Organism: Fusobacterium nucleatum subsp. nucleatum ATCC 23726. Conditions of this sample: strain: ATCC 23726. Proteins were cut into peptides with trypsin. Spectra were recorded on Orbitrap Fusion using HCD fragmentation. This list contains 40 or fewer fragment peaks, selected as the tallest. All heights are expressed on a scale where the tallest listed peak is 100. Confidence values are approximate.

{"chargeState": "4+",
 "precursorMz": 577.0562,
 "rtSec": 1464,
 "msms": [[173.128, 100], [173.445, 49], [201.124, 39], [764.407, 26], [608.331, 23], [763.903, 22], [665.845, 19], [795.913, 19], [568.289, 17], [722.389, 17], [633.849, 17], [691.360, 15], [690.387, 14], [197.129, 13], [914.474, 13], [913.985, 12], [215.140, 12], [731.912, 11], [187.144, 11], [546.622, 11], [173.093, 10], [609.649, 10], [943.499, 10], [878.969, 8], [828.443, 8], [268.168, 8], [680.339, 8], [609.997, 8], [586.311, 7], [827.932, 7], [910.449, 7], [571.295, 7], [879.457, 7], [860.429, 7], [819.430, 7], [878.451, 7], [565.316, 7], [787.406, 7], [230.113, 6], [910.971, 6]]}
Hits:
1. TVITATQM[Oxidation]LDSM[Oxidation]IKNPRPTR - 0.90
Elemental formula: C96H169N29O32S2 | Calculated monoisotopic mass: 2304.1930 Da | Share of listed intensity explained: 51% | Backbone bonds with an ion: 6 of 19 | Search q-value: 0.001 | From protein: Pyruvate kinase (pyk, D5RFQ4) | Residues: 276-295 | Organism: Fusobacterium nucleatum | Observed mass: 2304.196 Da | Residues whose order the peaks leave open: T1-V2, I3-A5, T6-Q7, S11-R20
Ions assigned:
* 173.128 = a2
* 201.124 = b2
* 764.407 = y13-64^2+ isotope
* 608.331 = y10^2+
* 763.903 = y13-64^2+
* 665.845 = y11^2+
* 795.913 = y13^2+
* 722.389 = y12^2+
* 633.849 = y11-64^2+
* 690.387 = y12-64^2+
* 910.449 = y15^2+
* 787.406 = y13-17^2+